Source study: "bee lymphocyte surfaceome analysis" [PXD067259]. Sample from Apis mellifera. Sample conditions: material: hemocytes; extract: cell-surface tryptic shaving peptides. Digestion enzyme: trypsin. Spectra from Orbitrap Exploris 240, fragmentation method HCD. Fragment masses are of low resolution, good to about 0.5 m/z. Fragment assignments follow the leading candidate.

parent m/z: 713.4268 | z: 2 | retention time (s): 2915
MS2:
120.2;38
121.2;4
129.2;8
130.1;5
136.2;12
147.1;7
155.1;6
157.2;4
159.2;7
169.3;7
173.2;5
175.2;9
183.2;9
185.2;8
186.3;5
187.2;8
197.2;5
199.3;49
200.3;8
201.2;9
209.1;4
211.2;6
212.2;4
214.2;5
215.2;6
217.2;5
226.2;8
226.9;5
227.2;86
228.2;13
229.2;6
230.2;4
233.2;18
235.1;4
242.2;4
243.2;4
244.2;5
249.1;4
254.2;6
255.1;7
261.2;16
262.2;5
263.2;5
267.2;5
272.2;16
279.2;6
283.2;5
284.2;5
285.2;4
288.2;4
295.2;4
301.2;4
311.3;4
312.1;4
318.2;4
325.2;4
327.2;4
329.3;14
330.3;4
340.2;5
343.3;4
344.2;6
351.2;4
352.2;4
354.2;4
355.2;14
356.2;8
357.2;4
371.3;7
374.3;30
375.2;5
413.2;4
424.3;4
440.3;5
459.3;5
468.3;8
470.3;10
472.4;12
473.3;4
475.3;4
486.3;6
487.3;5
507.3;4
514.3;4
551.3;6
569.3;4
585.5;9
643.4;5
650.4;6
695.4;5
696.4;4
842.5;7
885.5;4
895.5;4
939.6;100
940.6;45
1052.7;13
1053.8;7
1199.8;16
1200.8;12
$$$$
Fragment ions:
m/z 120.2: imm. F
m/z 157.2: y_1-H2O
m/z 175.2: y_1
m/z 199.3: a_2
m/z 209.1: b_2-H2O
m/z 227.2: b_2
m/z 254.2: y_2-H2O
m/z 272.2: y_2
m/z 371.3: y_3
m/z 374.3: b_3
m/z 375.2: b_3 13C
m/z 459.3: a_4
m/z 470.3: y_8 2+ or b_4-NH3
m/z 472.4: y_4
m/z 473.3: y_4 13C
m/z 585.5: y_5
m/z 842.5: y_7
m/z 939.6: y_8
m/z 940.6: y_8 13C
m/z 1052.7: y_9
m/z 1053.8: y_9 13C
m/z 1199.8: y_10
m/z 1200.8: y_10 13C
Proposed sequence: ILFLPEQITVPR
Reliability: confident
Modifications: none | Formula: C68H112N16O17 | Theoretical neutral mass: 1424.8391 Da | Explained intensity: 52% | Bonds covered: 9 of 11 | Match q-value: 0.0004 | Source protein: Retinoblastoma-like protein 1 isoform X1 (411627, A0A7M7TFD3) | Stretches of unproven order: E6-Q7